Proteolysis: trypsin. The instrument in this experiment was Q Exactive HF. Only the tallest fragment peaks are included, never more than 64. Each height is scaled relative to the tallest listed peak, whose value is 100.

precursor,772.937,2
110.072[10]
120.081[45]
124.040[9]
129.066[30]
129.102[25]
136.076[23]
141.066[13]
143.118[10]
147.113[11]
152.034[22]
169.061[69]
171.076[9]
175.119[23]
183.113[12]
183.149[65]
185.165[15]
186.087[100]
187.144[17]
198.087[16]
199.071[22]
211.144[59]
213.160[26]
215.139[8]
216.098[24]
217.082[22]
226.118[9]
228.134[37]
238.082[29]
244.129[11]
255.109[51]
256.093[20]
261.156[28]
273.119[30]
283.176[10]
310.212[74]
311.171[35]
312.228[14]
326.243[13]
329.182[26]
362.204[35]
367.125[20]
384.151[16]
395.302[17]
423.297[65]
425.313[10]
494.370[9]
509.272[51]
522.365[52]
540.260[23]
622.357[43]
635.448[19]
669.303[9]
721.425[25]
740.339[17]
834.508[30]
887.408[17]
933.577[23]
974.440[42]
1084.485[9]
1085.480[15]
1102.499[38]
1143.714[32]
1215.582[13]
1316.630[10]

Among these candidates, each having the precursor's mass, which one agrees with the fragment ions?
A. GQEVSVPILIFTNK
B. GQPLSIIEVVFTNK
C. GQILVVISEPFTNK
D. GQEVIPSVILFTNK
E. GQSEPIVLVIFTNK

GQSEPIVLVIFTNK, choice E. Compare the matched b and y ions: 6 for A, 5 for B, 5 for C, 7 for D and 11 for E.

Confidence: confident
Labelled peaks:
* 120.081 = imm. F
* 129.102 = y1-H2O
* 147.113 = y1
* 169.061 = b2-NH3
* 186.087 = b2
* 244.129 = y2-NH3
* 255.109 = b3-H2O
* 256.093 = b3-NH3
* 261.156 = y2
* 273.119 = b3
* 310.212 = PIV internal
* 312.228 = VLV internal
* 326.243 = IVL internal
* 362.204 = y3
* 384.151 = b4-H2O
* 423.297 = PIVL internal
* 425.313 = IVLV internal
* 509.272 = y4
* 522.365 = PIVLV internal
* 622.357 = y5
* 635.448 = PIVLVI internal
* 721.425 = y6
* 834.508 = y7
* 933.577 = y8
* 1143.714 = y10